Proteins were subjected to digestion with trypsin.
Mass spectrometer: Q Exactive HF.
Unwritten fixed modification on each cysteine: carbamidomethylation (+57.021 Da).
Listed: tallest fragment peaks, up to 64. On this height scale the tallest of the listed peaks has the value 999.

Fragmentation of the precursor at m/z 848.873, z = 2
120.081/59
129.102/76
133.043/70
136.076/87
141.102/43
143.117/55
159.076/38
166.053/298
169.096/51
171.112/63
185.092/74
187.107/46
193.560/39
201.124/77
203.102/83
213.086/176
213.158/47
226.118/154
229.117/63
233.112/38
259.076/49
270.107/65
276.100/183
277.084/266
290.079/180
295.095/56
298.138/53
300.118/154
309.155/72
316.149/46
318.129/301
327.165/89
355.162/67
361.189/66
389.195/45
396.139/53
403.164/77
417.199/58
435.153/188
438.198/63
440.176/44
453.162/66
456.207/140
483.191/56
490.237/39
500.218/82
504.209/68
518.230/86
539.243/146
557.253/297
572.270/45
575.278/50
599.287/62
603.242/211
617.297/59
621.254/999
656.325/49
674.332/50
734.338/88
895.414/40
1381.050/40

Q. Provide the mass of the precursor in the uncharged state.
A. Taking the proton mass 1.00728 off the m/z and then multiplying by 2 gives 1695.731 Da.

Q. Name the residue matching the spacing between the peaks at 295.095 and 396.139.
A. Measured gap 101.044 versus residue mass 101.048: a match to threonine (T).

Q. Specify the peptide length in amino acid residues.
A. Number of residues: 16.

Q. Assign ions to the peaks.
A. y1 at 166.053 | y2 at 295.095 | y3 at 396.139 | y4 at 453.162 | y6 at 621.254 | y7 at 734.338 | b2 at 203.102 | b3 at 318.129 | b4 at 417.199 | b7 at 674.332 | y2-H2O at 277.084 | y4-H2O at 435.153 | y6-H2O at 603.242 | b2-H2O at 185.092 | b3-H2O at 300.118 | b6-H2O at 557.253 | b7-H2O at 656.325 | internal PA-CO at 141.102 | internal TG at 159.076 | internal PA at 169.096 | internal VT at 201.124 | internal PAG at 226.118 | internal CE at 290.079 | internal TDV-H2O at 298.138 | internal TDV at 316.149 | internal PAGT at 327.165 | internal CEL at 403.164 | internal PAGTE at 456.207 | internal CELP at 500.218 | immonium C(cam) at 133.043

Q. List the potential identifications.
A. {"TTDVTGVCELPAGTEM[Oxidation]": "99%"}

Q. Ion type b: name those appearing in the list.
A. b2, b3, b4 and b7.